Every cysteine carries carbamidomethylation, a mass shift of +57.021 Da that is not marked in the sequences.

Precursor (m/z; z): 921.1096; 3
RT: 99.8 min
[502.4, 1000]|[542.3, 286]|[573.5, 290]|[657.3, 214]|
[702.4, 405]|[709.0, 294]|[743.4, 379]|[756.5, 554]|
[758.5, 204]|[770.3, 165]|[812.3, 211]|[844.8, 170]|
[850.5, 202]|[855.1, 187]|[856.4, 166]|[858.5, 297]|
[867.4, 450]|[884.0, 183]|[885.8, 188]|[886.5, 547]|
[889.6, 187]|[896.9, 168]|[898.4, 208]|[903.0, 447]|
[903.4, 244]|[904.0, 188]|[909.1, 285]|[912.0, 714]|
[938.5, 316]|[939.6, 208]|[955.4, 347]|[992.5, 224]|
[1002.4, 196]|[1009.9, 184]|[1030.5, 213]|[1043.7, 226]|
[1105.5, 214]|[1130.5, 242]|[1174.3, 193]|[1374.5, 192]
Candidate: TGVNAVSWAPATTGDM(ox)LASGGVEAPVMR, 0.90
Molecular formula: C117H189N33O40S2; Precursor mass error: -5.1 ppm; Intensity explained: 34%; Bond coverage: 8 of 27; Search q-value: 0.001; Precursor neutral mass: 2760.307 Da
Peaks accounted for: y4 = 502.4; b6 = 542.3; b14 2+ = 657.3; y6 = 702.4; b17 2+ = 844.8; y8 = 858.5; b9 = 886.5; y19 2+ = 938.5; y10 = 1002.4; b22 2+ = 1030.5; b24 2+ = 1130.5

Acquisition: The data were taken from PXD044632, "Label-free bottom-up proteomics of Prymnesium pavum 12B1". Sample species: Prymnesium parvum. Sample details: strain: 12B1; material: lyophilized cell pellet; extract: tryptic peptides (urea/SDS lysate). Digested with trypsin. Instrument: Orbitrap Fusion, CID. Fragments were measured at unit resolution, so match them within 0.5 m/z.